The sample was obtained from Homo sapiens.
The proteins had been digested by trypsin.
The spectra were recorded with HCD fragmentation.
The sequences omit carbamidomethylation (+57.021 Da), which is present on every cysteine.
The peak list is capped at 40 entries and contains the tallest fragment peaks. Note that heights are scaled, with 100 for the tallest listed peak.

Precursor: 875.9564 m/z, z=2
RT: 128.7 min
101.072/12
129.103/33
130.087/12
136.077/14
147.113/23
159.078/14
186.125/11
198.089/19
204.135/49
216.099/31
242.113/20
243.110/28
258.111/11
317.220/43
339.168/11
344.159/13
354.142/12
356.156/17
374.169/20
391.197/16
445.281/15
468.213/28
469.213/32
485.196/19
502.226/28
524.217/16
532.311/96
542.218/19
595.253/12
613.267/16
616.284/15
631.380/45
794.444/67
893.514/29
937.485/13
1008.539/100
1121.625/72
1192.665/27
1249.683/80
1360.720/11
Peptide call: ASTNQGAIDVYVSQLGK (confidence 0.99)
Modified residues: none
Chemical formula: C75H123N21O27
Calculated mass: 1749.8897 Da
Intensity explained: 84%
Cleavages seen: 14 of 16
Source protein: Protein FAM185A (FAM185A, Q8N0U4)
Organism: Homo sapiens
Measured neutral mass: 1749.898 Da
Fragment annotation: 101.07 immonium Q; 129.10 y1-H2O; 130.09 y1-NH3; 136.08 immonium Y; 147.11 y1; 159.08 b2; 186.13 y2-H2O; 198.09 TN-H2O internal; 204.14 y2; 216.10 TN internal; 242.11 b3-H2O; 243.11 NQ internal; 317.22 y3; 344.16 TNQ internal; 356.16 b4-H2O; 374.17 b4; 445.28 y4; 502.23 b5; 532.31 y5; 542.22 b6-NH3; 613.27 b7-NH3; 631.38 y6; 794.44 y7; 893.51 y8; 1008.54 y9; 1121.63 y10; 1192.67 y11; 1249.68 y12; 1360.72 y13-NH3